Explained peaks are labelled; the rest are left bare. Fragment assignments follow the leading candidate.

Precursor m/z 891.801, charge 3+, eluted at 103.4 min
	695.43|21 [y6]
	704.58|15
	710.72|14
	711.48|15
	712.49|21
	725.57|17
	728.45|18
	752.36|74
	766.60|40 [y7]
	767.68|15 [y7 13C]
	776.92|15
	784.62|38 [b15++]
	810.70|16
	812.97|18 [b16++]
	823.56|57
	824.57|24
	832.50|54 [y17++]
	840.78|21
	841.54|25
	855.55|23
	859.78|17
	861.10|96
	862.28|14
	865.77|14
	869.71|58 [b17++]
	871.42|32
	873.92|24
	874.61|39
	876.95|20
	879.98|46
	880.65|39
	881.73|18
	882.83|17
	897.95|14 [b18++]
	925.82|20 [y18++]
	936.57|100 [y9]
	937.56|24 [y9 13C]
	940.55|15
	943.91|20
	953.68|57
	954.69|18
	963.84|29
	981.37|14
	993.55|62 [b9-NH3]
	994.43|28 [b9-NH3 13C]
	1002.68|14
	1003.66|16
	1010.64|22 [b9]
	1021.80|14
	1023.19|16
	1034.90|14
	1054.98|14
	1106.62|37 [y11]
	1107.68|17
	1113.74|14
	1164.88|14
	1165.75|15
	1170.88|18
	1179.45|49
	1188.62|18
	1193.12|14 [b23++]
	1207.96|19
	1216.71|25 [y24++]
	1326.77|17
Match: IKPGDTIVE[+57.0215]PTSGNTGIGLAFVC[+57.0215]AAK
P(correct): 30%
Lower-ranked matches: [+57.0215]-IKPGDTIVEPTSGNTGIGLAFVC[+57.0215]AAK - 20%; IK[+57.0215]PGDTIVEPTSGNTGIGLAFVC[+57.0215]AAK - 10%; IKPGD[+57.0215]TIVEPTSGNTGIGLAFVC[+57.0215]AAK - 5%; none of these - 35%
The site of the modification is ambiguous.
Observed mass: 2672.381 Da

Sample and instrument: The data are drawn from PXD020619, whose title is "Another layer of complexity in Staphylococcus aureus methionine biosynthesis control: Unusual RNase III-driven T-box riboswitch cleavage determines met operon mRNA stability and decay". The sample was taken from Staphylococcus aureus subsp. aureus str. Newman. Enzyme: trypsin. Tandem mass spectra were obtained by CID. Fragments were measured at unit resolution, so match them within 0.5 m/z.